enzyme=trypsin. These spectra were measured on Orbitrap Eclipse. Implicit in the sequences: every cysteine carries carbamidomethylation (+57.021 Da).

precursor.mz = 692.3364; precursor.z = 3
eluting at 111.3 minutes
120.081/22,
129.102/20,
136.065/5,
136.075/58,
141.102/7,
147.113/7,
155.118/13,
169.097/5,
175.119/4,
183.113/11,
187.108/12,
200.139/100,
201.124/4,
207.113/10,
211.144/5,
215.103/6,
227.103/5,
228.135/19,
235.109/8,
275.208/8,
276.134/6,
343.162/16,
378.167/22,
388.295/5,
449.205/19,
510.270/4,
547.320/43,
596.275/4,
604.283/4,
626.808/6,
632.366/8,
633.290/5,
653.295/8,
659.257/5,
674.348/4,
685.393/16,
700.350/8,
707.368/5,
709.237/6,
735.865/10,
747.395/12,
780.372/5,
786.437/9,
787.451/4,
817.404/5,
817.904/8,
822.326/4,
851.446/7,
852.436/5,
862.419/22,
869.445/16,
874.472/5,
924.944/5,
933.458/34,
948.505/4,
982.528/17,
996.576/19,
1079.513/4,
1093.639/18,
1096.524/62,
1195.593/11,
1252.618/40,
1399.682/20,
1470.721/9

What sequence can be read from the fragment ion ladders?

The precursor at m/z 692.3364, charge 3+, has a neutral mass of 2073.987 Da.

Beginning at water plus a proton (19.018), read the y ions from the C-terminus:
y1 147.113: +128.095 = K
y2 275.208: +128.095 = K
y3 388.295: +113.087 = L/I
y5 632.366: +244.071 = a mass that would fit D + E, or M(+15.99) + P
y6 747.395: +115.029 = D
y7 862.419: +115.024 = D
y8 933.458: +71.039 = A
y9 1096.524: +163.066 = Y
y10 1195.593: +99.069 = V
y11 1252.618: +57.025 = G
y12 1399.682: +147.064 = F
y13 1470.721: +71.039 = A
Beyond the last y ion, up to the whole peptide (MH+): 604.27 = a gap that this step does not resolve

The b ladder begins at 1.007 (a proton) and is read from the N-terminus:
b2 228.135: +227.128 = a mass that would fit A + R, or L/I + N, or Q + V
b3 343.162: +115.027 = D

Given the precursor mass, the b ion at 343.162 and the y ion at 1470.721 break bonds that are 262.12 apart: a mass that would fit V + Y

What the steps support is <gap 227.128>D<gap 262.12>AFGVYADD<gap 244.071>LKK; they leave the rest open. I and L are not distinguished.

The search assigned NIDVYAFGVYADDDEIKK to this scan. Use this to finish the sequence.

Gap 227.128 -> NI (227.127)
Gap 262.12 -> VY (262.132)
Gap 244.071 -> DE (244.070)
Calculated mass 2073.990 Da; observed 2073.987 Da.

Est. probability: 99%
Peak labels:
m/z 120.081: imm F
m/z 129.102: y1-18
m/z 136.075: imm Y
m/z 147.113: y1
m/z 187.108: int DV-28
m/z 200.139: a2
m/z 207.113: int YA-28
m/z 215.103: int DV
m/z 228.135: b2
m/z 235.109: int YA
m/z 275.208: y2
m/z 276.134: int AFG
m/z 343.162: b3
m/z 378.167: int DVY
m/z 388.295: y3
m/z 449.205: int DVYA
m/z 626.808: y11^2
m/z 632.366: y5
m/z 700.350: y12^2
m/z 735.865: y13^2
m/z 747.395: y6
m/z 817.404: y14^2
m/z 817.904: y14^2 isotope
m/z 862.419: y7
m/z 933.458: y8
m/z 1096.524: y9
m/z 1195.593: y10
m/z 1252.618: y11
m/z 1399.682: y12
m/z 1470.721: y13